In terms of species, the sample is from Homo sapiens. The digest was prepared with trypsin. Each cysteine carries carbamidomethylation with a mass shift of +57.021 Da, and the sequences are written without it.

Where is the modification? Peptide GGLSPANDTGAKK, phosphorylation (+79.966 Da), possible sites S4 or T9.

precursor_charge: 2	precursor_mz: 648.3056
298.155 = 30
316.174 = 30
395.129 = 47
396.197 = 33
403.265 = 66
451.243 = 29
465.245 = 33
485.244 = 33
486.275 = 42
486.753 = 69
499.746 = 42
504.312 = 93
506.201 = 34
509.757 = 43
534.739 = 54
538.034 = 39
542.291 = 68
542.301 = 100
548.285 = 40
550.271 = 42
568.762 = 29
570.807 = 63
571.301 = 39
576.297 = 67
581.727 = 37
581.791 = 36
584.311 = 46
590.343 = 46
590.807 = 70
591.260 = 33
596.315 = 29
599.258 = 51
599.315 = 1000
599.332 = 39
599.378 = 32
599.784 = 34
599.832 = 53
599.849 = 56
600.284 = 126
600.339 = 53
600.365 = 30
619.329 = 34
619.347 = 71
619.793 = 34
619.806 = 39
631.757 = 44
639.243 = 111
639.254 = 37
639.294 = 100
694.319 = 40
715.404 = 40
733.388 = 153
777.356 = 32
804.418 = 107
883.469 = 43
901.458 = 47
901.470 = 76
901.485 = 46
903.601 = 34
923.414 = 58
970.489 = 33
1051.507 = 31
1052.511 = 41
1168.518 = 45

With the modification at S4, the peptide reads GGLS[Phospho]PANDTGAKK. A fit to y5 at 504.312, y7 at 733.388 and y8 at 804.418 is obtained with S4 and not with T9.

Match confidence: very strong, 99%
Fragment annotation: 403.265 (y4), 504.312 (y5), 619.347 (y6), 733.388 (y7), 804.418 (y8), 901.470 (y9), 451.243 (y9²⁺), 534.739 (y10²⁺), 619.793 (y12²⁺), 395.129 (b4), 883.469 (y9-H2O), 970.489 (y10-H3PO4), 542.291 (y11-H3PO4²⁺), 570.807 (y12-H3PO4²⁺), 465.245 (b6-H3PO4), 694.319 (b8-H3PO4), 923.414 (b11-H3PO4), 1051.507 (b12-H3PO4), 599.315 (precursor-H3PO4²⁺), 639.294 (precursor-H2O²⁺), 1052.511 (b12-H3PO4 M+1)